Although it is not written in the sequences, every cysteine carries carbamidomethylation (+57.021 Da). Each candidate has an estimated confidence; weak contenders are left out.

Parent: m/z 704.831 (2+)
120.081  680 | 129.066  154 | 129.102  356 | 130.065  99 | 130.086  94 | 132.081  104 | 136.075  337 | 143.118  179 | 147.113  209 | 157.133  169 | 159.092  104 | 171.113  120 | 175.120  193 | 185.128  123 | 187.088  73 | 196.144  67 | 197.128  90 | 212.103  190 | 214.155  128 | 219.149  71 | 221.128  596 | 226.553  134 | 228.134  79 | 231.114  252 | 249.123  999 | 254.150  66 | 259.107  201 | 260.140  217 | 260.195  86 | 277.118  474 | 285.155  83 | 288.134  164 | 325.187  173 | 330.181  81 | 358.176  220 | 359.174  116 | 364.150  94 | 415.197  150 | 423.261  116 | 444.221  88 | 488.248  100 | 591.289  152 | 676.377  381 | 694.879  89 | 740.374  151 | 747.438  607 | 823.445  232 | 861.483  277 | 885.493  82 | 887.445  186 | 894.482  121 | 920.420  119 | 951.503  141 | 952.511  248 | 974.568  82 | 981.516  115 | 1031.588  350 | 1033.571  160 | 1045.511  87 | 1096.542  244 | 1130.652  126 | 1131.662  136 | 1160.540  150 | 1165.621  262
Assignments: 175.120 -> y1; 740.374 -> y6; 887.445 -> y7; 444.221 -> y7++; 1045.511 -> y9; 1160.540 -> y10; 249.123 -> b2; 364.150 -> b3; 676.377 -> y6-CH4SO; 823.445 -> y7-CH4SO; 894.482 -> y8-CH4SO; 981.516 -> y9-CH4SO; 1096.542 -> y10-CH4SO; 231.114 -> b2-H2O; 221.128 -> a2; 120.081 -> F immonium
Suggested sequence: TFDSAFSFAM[Oxidation]IR 0.60 / another sequence or form 0.40
Observed mass: 1407.647 Da

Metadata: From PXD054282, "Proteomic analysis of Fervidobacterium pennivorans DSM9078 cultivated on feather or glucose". Biological source: Fervidobacterium pennivorans DSM 9078. The protease here was trypsin. Instrument: Orbitrap Exploris 480.